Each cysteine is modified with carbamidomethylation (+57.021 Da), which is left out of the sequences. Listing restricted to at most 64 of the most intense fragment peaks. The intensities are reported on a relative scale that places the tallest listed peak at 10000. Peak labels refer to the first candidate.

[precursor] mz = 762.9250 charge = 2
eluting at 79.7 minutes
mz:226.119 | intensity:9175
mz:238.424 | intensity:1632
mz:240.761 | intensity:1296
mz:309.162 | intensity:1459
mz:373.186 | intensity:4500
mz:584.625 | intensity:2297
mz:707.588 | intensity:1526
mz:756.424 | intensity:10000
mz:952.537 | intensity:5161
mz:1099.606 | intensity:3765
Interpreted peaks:
756.424: y6
952.537: y8
1099.606: y9
226.119: PQ internal
373.186: PQF internal
Candidate sequences:
1. SIPQFPVPPK(+72.02)SQK - 35%

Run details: The sample was obtained from Homo sapiens. Recorded for this sample: strain: HepG2; material: cells; health: hepatoblastoma; genotype: SIRT1 knockout; extract: lysine lactylation peptide enrichment (pan anti-Kla). Proteins were cut into peptides with trypsin. Mass spectrometer: Q Exactive HF. Fragmentation method: HCD.